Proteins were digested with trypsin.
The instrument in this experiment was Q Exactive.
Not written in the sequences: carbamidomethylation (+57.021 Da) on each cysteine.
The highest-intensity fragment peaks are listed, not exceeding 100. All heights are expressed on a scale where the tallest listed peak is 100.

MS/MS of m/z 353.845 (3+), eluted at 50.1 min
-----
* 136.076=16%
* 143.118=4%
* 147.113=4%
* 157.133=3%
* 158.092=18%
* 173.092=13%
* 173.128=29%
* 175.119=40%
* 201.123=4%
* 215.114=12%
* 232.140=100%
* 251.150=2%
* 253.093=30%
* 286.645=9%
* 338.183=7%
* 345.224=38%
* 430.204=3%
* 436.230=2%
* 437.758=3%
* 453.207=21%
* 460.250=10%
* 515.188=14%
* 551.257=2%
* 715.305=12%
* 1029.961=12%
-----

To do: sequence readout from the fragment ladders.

The neutral mass calculated from the precursor m/z 353.845 and charge 3+ is 1058.513 Da.

y ions in order from the C-terminus, measured from water plus a proton (19.018):
y1 175.119: +156.101 = R
y2 232.140: +57.021 = G
y3 345.224: +113.084 = L/I
y4 460.250: +115.026 = D
From: last y ion; to: whole peptide (MH+); difference: 599.27 = residues not identified by this step

b ladder from the N-terminus, baseline proton = 1.007:
b2 201.123: +200.116 = tentatively L/I + S, or T + V, order unknown
b3 338.183: +137.060 = H
b4 453.207: +115.024 = possibly D
b6 715.305: +262.098 = tentatively D + F, or M + M, order unknown
From the last b ion up to MH+ less water: 326.20 = residues not identified by this step

Joining the ladders at b 453.207 and y 460.250: 147.07 = F

The steps fix [200.116]H[115.024]FDLGR, where a mass stands for residues that they leave open. Leu and Ile weigh the same, so both are written L.

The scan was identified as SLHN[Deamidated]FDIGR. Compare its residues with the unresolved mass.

SL accounts for the 200.116 gap (calc. 200.116).
N[Deamidated] accounts for the 115.024 gap (calc. 115.027).
Whole peptide: calculated 1058.515 Da, measured 1058.513.

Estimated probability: 99%
Annotation: y1 +R at 175.119 | y2 +G at 232.140 | y3 +I at 345.224 | y4 +D at 460.250 | y7 2+ +HN[Deamidated]F at 430.204 | b2 +SL at 201.123 | b3 +H at 338.183 | b4 +N[Deamidated] at 453.207 | b6 +FD at 715.305 | y1-NH3 at 158.092 | y2-NH3 at 215.114 | a2 at 173.128 | int. LH at 251.150 | int. HN[Deamidated] at 253.093 | int. HN[Deamidated]FD at 515.188